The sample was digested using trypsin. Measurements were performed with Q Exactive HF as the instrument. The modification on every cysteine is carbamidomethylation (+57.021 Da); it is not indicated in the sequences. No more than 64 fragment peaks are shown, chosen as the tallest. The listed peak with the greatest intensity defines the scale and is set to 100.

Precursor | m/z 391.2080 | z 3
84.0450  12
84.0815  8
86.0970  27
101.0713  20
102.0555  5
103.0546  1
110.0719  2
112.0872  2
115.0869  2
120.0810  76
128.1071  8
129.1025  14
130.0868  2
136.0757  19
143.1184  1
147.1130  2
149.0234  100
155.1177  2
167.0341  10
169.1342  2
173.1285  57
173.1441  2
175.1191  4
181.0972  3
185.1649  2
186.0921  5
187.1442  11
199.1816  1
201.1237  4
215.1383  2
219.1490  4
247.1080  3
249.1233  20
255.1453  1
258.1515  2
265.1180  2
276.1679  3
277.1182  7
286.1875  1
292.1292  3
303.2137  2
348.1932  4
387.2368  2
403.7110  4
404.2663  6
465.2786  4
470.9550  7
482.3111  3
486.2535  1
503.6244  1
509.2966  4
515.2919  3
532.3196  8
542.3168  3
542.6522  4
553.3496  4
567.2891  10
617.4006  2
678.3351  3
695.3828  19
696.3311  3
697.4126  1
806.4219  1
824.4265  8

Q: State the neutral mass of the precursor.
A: 1170.602 Da, i.e. (m/z − 1.00728) × 3.

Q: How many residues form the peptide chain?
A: A total of 9 residues.

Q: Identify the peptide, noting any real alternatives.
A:
  TVFEYQTRK 0.99

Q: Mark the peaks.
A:
mz,ion
147.11,y1
303.21,y2
404.27,y3
532.32,y4
695.38,y5
824.43,y6
486.25,y7++
201.12,b2
348.19,b3
129.10,y1-H2O
130.09,y1-NH3
286.19,y2-NH3
387.24,y3-NH3
515.29,y4-NH3
258.15,y4-NH3++
806.42,y6-H2O
403.71,y6-H2O++
173.13,a2
84.05,imm E-H2O
84.08,imm K-NH3
101.07,imm Q
102.06,imm E
112.09,imm R-NH3
120.08,imm F
136.08,imm Y

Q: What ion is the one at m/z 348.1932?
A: Ion: b3. m/z: 348.1932. Corresponds to the first 3 residues (TVF), charge 1+.

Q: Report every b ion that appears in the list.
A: b2 and b3.